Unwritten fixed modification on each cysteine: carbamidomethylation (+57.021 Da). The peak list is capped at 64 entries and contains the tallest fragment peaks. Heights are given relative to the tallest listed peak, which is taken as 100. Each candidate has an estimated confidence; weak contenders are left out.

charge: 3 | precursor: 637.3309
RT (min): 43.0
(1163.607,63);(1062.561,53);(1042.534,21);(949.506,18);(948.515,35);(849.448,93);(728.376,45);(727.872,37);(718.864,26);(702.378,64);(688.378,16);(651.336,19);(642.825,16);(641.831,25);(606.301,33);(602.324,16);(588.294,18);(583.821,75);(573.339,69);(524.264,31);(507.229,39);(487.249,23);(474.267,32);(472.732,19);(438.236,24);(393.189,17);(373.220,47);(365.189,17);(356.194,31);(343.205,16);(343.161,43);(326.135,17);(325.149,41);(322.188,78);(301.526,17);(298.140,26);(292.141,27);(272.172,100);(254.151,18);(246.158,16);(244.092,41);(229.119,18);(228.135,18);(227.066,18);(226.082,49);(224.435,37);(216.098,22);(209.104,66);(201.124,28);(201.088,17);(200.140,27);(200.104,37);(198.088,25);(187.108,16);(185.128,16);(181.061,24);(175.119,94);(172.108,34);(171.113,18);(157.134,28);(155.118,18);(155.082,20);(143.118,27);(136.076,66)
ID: QDVIPGHTNVFEVTPTR 99%
PTMs: none
Chemical formula: C84H132N24O27
Calculated monoisotopic mass: 1908.9694 Da
Precursor error: +0.8 ppm
Intensity explained: 54%
Bonds covered: 12 of 16
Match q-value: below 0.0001
Source protein: cytochrome-c oxidase (coxB, A0ABY6I3Y4)
Location: 234-250
Taxon: Streptomyces peucetius
Assignments:
(1163.607,63) = y10;(1062.561,53) = y9;(1042.534,21) = ?;(949.506,18) = ?;(948.515,35) = y8;(849.448,93) = y7;(728.376,45) = y13^2 iso1;(727.872,37) = y13^2;(718.864,26) = b13^2;(702.378,64) = y6;(688.378,16) = ?;(651.336,19) = ?;(642.825,16) = ?;(641.831,25) = y11-18^2;(606.301,33) = PGHTNV internal;(602.324,16) = ?;(588.294,18) = ?;(583.821,75) = ?;(573.339,69) = y5;(524.264,31) = ?;(507.229,39) = PGHTN internal;(487.249,23) = ?;(474.267,32) = y4;(472.732,19) = b9-18^2;(438.236,24) = b4-18;(393.189,17) = PGHT internal;(373.220,47) = y3;(365.189,17) = b7-18^2;(356.194,31) = y3-17;(343.205,16) = ?;(343.161,43) = b3;(326.135,17) = b3-17;(325.149,41) = b3-18;(322.188,78) = ?;(301.526,17) = ?;(298.140,26) = ?;(292.141,27) = PGH internal;(272.172,100) = ?;(254.151,18) = ?;(246.158,16) = ?;(244.092,41) = b2;(229.119,18) = EV internal;(228.135,18) = ?;(227.066,18) = b2-17;(226.082,49) = b2-18;(224.435,37) = ?;(216.098,22) = a2;(209.104,66) = ?;(201.124,28) = VT internal;(201.088,17) = ?;(200.140,27) = ?;(200.104,37) = ?;(198.088,25) = ?;(187.108,16) = ?;(185.128,16) = ?;(181.061,24) = ?;(175.119,94) = y1;(172.108,34) = ?;(171.113,18) = ?;(157.134,28) = ?;(155.118,18) = ?;(155.082,20) = PG internal;(143.118,27) = ?;(136.076,66) = ?

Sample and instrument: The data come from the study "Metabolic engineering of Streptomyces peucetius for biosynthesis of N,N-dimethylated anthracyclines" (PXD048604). The sample material stems from Streptomyces peucetius subsp. caesius. Enzyme used for proteolysis: trypsin. Tandem mass spectra were obtained on Q Exactive HF by means of HCD fragmentation.